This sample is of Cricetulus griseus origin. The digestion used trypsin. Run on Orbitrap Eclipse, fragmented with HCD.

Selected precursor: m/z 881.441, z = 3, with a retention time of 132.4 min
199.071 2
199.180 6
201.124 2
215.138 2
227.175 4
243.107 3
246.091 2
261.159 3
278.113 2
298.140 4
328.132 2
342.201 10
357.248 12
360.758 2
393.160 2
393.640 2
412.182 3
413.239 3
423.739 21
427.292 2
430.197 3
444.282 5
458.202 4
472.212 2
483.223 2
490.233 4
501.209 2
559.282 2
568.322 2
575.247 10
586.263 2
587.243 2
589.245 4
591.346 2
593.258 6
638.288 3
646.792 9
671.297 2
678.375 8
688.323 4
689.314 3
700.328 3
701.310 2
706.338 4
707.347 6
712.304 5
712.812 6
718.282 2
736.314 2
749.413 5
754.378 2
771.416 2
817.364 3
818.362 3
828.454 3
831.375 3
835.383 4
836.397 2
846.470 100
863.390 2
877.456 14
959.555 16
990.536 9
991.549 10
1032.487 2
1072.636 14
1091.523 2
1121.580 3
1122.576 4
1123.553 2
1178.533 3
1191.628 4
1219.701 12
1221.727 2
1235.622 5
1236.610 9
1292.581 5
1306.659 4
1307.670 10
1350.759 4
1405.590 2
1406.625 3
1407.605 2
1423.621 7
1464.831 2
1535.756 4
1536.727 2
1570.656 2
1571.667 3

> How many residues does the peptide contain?
23 residues long.

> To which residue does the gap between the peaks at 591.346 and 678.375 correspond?
Difference 87.029, in line with serine (S) (residue mass 87.032).

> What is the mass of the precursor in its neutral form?
The m/z less the proton mass (1.00728), all multiplied by 3, is 2641.301 Da.

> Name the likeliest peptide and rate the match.
ESVNYLESQQNMFLIPASFSPLK (99%)

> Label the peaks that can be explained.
{"357.248": "y3", "444.282": "y4", "591.346": "y5", "678.375": "y6", "749.413": "y7", "846.470": "y8", "423.739": "y8(2+)", "959.555": "y9", "1072.636": "y10", "1219.701": "y11", "1350.759": "y12", "430.197": "b4", "593.258": "b5", "706.338": "b6", "835.383": "b7", "1178.533": "b10", "1292.581": "b11", "1423.621": "b12", "1570.656": "b13", "828.454": "y8-H2O", "199.071": "b2-H2O", "298.140": "b3-H2O", "412.182": "b4-H2O", "575.247": "b5-H2O", "688.323": "b6-H2O", "689.314": "b6-NH3", "817.364": "b7-H2O", "818.362": "b7-NH3", "1405.590": "b12-H2O", "243.107": "internal QN", "246.091": "internal NM", "261.159": "internal FL", "278.113": "internal NY", "393.160": "internal NMF", "1571.667": "b13 13C"}
Likely also present: ILDIANMLGLSNTVMR (2+), giving b2 227.175, b3 342.201, y6 707.347, y8 877.456, y9 990.536, y10 1121.580, y11 1235.622, y12 1306.659